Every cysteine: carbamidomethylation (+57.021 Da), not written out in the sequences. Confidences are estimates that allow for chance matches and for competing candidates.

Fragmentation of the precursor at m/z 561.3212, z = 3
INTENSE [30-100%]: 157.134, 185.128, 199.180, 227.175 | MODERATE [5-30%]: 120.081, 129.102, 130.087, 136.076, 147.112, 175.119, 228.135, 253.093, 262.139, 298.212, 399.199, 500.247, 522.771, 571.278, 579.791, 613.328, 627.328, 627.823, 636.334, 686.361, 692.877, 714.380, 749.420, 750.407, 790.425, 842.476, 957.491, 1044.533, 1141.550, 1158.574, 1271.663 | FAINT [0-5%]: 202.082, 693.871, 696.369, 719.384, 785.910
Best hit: ALLLLNSDKTLTHDK (0.99)
Monoisotopic mass: 1680.9410 Da
Precursor error: +0.4 ppm
Backbone bonds with an ion: 13 of 14
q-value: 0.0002
Neutral mass: 1680.942 Da
Peak annotations: 129.102 [y1-H2O], 130.087 [y1-NH3], 147.112 [y1], 157.134 [a2], 185.128 [b2], 199.180 [LL-CO internal], 202.082 [NS internal], 227.175 [LL internal], 228.135 [LN internal], 253.093 [HD internal], 262.139 [y2], 298.212 [b3], 399.199 [y3], 500.247 [y4], 522.771 [y9++], 571.278 [y10-NH3++], 579.791 [y10++], 613.328 [y5], 627.328 [y11-H2O++], 627.823 [y11-NH3++], 636.334 [y11++], 692.877 [y12++], 696.369 [y6-H2O], 714.380 [y6], 749.420 [y13++], 842.476 [y7], 957.491 [y8], 1044.533 [y9], 1141.550 [y10-NH3], 1158.574 [y10], 1271.663 [y11]

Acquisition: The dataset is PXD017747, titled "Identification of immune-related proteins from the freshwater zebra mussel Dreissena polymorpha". Sample: Dreissena polymorpha. The study looks for immune proteins of the zebra mussel Dreissena polymorpha by exposing pooled hemolymph ex vivo for 4 h to the protozoan Cryptosporidium parvum or to RNA poly I:C (a virus mimic), against unexposed controls. Hemocytes and plasma were analysed separately by label-free shotgun proteomics, with five replicates per condition and compartment. Proteolysis: trypsin. The measurements were made on Q Exactive HF.